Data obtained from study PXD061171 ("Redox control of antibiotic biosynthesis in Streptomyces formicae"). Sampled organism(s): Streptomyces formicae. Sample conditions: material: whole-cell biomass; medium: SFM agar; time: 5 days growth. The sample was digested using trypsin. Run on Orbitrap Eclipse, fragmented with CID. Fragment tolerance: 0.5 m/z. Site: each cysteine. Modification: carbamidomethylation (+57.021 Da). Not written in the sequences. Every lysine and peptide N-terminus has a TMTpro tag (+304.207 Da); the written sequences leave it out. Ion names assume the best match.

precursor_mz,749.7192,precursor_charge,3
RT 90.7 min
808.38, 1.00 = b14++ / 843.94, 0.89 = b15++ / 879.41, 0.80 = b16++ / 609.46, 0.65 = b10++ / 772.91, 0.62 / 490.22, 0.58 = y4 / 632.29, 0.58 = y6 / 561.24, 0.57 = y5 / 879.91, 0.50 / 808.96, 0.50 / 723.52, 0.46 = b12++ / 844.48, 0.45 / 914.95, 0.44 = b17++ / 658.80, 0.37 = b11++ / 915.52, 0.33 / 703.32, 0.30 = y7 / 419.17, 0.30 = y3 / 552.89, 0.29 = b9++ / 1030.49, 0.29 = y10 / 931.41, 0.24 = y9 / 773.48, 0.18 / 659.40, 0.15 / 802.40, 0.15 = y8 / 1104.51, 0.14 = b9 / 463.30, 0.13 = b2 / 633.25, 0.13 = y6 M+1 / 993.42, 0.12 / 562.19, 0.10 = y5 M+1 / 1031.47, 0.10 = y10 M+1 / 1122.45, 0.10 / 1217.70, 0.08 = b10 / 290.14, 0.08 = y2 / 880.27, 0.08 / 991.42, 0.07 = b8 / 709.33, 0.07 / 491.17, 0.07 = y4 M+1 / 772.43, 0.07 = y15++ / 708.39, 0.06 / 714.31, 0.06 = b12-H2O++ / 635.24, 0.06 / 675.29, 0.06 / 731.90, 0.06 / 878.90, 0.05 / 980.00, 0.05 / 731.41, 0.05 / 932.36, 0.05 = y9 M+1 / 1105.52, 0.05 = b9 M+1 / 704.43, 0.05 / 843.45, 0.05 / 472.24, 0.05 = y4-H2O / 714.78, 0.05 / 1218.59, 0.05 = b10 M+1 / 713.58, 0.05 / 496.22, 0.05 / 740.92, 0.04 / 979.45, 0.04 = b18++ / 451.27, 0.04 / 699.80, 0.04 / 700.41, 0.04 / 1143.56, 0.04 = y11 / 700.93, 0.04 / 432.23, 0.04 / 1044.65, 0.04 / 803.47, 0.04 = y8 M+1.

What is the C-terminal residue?
Arginine, symbol R.

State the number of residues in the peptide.
A total of 20 residues.

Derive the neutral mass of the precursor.
M = (m/z − 1.00728) × 3 = 2246.136 Da.

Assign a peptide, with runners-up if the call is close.
SAPGSGDDLIVEVAAAAEDR
Confidence: 99%
Other possibilities: none in contention

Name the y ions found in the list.
y2, y3, y4, y5, y6, y7, y8, y9, y10, y11 and y15.